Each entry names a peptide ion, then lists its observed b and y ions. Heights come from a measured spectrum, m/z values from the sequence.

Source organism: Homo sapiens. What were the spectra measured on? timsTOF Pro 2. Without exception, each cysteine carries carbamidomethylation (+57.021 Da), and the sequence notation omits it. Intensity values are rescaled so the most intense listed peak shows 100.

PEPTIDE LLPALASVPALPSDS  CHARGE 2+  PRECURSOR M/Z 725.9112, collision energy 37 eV
324.228 63 b3
405.162 100 y4
508.349 39 b5
579.386 89 b6
666.419 70 b7
686.336 27 y7
765.487 65 b8
785.404 54 y8
933.577 36 b10
1224.647 78 y13

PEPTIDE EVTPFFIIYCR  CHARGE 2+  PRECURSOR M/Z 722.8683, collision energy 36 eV
229.118 100 b2
330.166 72 b3
498.213 83 y3
574.287 88 b5
611.297 75 y4
721.356 59 b6
724.381 85 y5
834.440 70 b7
871.449 75 y6
1018.518 48 y7
1115.571 48 y8
1216.618 65 y9

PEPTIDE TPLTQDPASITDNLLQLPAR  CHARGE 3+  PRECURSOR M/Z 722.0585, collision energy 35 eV
246.156 42 y2
312.192 15 b3
343.209 38 y3
413.239 45 b4
456.293 62 y4
584.352 67 y5
656.325 45 b6
697.436 100 y6
753.378 40 b7
810.520 46 y7
824.415 28 b8
911.447 54 b9
924.562 21 y8
1024.531 22 b10
1039.589 30 y9
1140.637 26 y10
1354.649 24 b13

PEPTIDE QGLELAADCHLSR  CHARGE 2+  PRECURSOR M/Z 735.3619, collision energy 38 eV
262.151 70 y2
299.171 39 b3
428.214 73 b4
512.294 85 y4
541.298 79 b5
612.335 33 b6
672.325 94 y5
683.372 62 b7
787.352 61 y6
858.389 100 y7
929.426 35 y8
958.430 46 b9
1042.510 66 y9
1095.489 56 b10
1171.552 47 y10
1208.573 43 b11
1341.658 15 y12

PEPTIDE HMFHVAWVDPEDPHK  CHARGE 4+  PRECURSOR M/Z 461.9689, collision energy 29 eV
284.172 17 y2
361.677 74 y6++
381.224 100 y3
416.175 47 b3
455.213 75 b7++
496.251 58 y4
504.747 57 b8++
553.234 47 b4
625.294 49 y5
652.302 46 b5
722.347 38 y6
723.340 55 b6
837.374 33 y7
936.442 31 y8

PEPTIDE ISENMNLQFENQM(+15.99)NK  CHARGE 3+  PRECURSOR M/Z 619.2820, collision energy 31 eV
527.735 70 y8++
575.249 39 b5
689.292 31 b6
779.335 100 y6
802.376 60 b7
828.361 33 y13++
926.404 67 y7
1054.462 31 y8

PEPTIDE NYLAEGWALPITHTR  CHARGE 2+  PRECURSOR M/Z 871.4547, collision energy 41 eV
276.167 54 y2
391.198 66 b3
462.235 62 b4
514.273 55 y4
591.277 71 b5
724.410 100 y6
834.378 60 b7
837.494 48 y7
905.415 41 b8
908.531 73 y8
1018.499 30 b9
1094.611 46 y9
1151.632 6 y10
1280.675 54 y11

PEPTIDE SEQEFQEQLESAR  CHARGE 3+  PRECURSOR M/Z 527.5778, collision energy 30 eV
246.156 24 y2
333.188 100 y3
345.140 8 b3
462.231 87 y4
474.183 86 b4
575.315 99 y5
621.251 28 b5
703.373 40 y6
749.310 16 b6
832.416 25 y7
878.353 11 b7
960.474 22 y8
1006.411 8 b8
1107.543 12 y9

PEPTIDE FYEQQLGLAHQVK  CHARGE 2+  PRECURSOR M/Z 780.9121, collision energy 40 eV
246.181 65 y2
311.139 45 b2
440.182 6 b3
511.299 68 y4
568.240 55 b4
582.336 52 y5
695.420 82 y6
696.299 55 b5
752.441 100 y7
809.383 50 b6
865.525 80 y8
993.584 40 y9
1121.643 44 y10
1187.584 58 b10
1250.685 45 y11

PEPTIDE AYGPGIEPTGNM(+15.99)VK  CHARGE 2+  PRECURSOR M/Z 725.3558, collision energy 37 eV
246.181 34 y2
292.129 41 b3
389.182 22 b4
393.217 18 y3
446.203 33 b5
507.260 15 y4
559.287 43 b6
564.281 23 y5
665.329 4 y6
688.330 25 b7
762.381 100 y7
785.383 17 b8
886.430 7 b9
891.424 23 y8
1004.508 9 y9
1057.495 9 b11
1061.530 16 y10
1158.582 17 y11
1215.604 10 y12
1303.599 19 b13

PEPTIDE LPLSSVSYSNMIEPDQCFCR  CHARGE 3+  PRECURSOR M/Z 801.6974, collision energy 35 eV
491.697 100 y7++
847.456 70 b8
934.488 77 b9
982.387 51 y7
1179.571 62 b11
1292.656 31 b12

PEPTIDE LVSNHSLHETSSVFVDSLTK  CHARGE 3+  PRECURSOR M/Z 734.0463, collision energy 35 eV
248.160 50 y2
414.235 24 b4
444.738 47 b8++
448.277 28 y4
509.259 41 b9++
559.783 80 b10++
563.304 61 y5
592.314 19 y11++
603.299 43 b11++
638.326 25 b6
646.815 37 b12++
656.835 45 y12++
662.372 100 y6
696.349 38 b13++
725.365 29 y13++
751.410 35 b7
769.884 47 b14++
809.440 47 y7
825.423 37 y15++
876.931 34 b16++
888.469 56 b8
893.952 37 y16++
908.509 15 y8
950.974 8 y17++
994.490 52 y18++
995.541 51 y9
1017.511 15 b9
1044.024 25 y19++
1082.573 27 y10
1118.559 16 b10
1183.620 26 y11
1312.663 24 y12